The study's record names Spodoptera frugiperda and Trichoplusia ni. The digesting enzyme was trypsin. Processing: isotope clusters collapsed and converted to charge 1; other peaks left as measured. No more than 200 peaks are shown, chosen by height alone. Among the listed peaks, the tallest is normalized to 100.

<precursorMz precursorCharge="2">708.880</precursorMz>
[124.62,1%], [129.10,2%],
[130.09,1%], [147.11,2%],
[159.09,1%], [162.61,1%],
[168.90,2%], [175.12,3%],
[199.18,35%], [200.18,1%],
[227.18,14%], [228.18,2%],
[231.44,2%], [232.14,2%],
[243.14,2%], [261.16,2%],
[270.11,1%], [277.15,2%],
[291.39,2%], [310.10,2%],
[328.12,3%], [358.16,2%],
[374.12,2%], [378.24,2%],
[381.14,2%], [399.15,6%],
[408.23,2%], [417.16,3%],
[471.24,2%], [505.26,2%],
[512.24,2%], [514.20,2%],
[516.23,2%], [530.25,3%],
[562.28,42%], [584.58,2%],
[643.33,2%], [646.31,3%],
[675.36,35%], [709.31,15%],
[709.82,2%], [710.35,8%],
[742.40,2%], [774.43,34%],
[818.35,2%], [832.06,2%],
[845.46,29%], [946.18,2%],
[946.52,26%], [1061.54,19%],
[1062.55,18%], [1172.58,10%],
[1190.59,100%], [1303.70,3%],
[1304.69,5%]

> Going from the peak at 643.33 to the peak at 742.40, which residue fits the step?
The residue matching the gap of 99.07 is valine (V), residue mass 99.07.

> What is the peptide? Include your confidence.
{"IIEDTAVLGC(cam)LGR": "almost certain"}

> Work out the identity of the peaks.
175.12 (y1), 232.14 (y2), 505.26 (y4), 562.28 (y5), 675.36 (y6), 774.43 (y7), 845.46 (y8), 946.52 (y9), 1061.54 (y10), 1190.59 (y11), 227.18 (b2), 471.24 (b4), 643.33 (b6), 742.40 (b7), 1172.58 (y11-18), 199.18 (a2), 243.14 (IE internal), 358.16 (IED internal), 417.16 (EDTA internal), 200.18 (a2 isotope), 228.18 (b2 isotope)

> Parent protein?
Uncharacterized protein LOC113494172 (LOC113494172, A0A7E5VJ06, Trichoplusia ni), residues 157 to 169.

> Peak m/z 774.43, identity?
Peak m/z 774.43 -> y7: the last 7 residues (VLGCLGR), charge 1+.

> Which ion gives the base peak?
The m/z 1190.59 peak is y11, meaning the last 11 residues (EDTAVLGCLGR), charge 1+.